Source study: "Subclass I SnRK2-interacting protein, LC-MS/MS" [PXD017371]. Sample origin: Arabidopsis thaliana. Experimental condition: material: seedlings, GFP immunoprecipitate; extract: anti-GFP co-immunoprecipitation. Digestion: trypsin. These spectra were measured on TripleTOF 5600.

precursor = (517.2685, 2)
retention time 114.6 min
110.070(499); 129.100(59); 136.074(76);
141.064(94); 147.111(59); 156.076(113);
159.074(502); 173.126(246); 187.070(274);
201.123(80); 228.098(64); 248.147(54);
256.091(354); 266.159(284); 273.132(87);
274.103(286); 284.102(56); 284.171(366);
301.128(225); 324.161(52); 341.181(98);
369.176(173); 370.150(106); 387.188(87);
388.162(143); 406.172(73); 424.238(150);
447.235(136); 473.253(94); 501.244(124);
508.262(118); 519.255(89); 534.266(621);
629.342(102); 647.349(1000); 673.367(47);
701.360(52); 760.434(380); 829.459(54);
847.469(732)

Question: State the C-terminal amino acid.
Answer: Lysine, written K.

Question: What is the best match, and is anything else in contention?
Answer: DASLLSYHK (high, 99%)

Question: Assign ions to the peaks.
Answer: y1 +K at 147.111, y2 +H at 284.171, y3 +Y at 447.235, y4 +S at 534.266, y5 +L at 647.349, y6 +L at 760.434, y7 +S at 847.469, y7++ at 424.238, b2 +DA at 187.070, b3 +S at 274.103, b4 +L at 387.188, y1-H2O at 129.100, y2-H2O at 266.159, y5-H2O at 629.342, y7-H2O at 829.459, b3-H2O at 256.091, b4-H2O at 369.176, a2 at 159.074, precursor-H2O++ at 508.262, internal SL at 201.123, internal YH-CO at 273.132, internal YH at 301.128, internal SYH-H2O at 370.150, internal SYH at 388.162, internal LSYH at 501.244, immonium H at 110.070, immonium Y at 136.074

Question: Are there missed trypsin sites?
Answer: Count: 0.

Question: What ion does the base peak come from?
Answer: The peak at m/z 647.349 is assigned to y5, which represents the last 5 residues (LSYHK), charge 1+.